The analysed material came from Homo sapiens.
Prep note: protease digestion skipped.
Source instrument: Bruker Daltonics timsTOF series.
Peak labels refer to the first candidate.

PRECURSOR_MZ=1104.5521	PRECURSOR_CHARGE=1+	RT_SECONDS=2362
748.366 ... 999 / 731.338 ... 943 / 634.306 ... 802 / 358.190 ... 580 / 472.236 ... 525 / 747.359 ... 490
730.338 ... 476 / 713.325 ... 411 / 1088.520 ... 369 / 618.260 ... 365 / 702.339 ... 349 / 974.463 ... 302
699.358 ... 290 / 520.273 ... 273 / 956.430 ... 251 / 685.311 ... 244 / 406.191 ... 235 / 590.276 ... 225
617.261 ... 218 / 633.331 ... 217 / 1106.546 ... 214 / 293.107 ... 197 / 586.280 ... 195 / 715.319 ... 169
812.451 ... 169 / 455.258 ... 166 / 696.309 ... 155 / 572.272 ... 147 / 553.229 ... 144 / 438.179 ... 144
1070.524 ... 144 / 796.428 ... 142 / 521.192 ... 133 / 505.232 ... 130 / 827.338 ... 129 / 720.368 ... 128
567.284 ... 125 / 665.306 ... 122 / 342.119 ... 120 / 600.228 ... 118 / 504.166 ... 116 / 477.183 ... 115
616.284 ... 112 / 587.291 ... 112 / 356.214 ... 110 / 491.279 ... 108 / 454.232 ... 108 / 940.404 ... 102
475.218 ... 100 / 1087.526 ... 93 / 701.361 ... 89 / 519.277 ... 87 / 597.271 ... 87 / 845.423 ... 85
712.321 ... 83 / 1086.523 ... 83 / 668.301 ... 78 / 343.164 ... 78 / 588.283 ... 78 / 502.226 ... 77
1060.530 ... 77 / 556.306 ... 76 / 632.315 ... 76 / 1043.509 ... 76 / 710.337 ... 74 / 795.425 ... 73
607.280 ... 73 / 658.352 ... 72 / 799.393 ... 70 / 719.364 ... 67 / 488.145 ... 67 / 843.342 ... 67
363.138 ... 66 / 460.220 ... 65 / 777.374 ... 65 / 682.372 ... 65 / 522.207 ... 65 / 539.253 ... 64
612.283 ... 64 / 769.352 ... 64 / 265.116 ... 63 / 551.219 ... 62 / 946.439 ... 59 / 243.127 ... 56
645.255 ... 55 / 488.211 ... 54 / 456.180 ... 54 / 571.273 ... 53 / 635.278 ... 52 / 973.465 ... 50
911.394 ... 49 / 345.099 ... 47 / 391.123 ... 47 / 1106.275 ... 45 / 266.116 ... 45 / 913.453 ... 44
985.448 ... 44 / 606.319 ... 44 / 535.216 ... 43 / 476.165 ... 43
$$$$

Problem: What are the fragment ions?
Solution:
ion	m/z
y3	358.190
y4	472.236
y5	586.280
y6	699.358
y7	812.451
b2	293.107
b3	406.191
b4	519.277
b5	633.331
b6	747.359
b8	973.465
y2-H2O	243.127
y4-H2O	454.232
y7-NH3	795.425
b5-NH3	616.284
b6-NH3	730.338
b8-NH3	956.430
a2	265.116
a4	491.279
a6	719.364
precursor-H2O	1086.523
precursor-NH3	1087.526
internal EIL	356.214
internal ILNN	455.258
y5 isotope	587.291

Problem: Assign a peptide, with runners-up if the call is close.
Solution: YEILNNPEL (0.99)

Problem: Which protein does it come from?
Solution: 14-3-3 protein theta (YWHAQ, P27348), residues 179 to 187.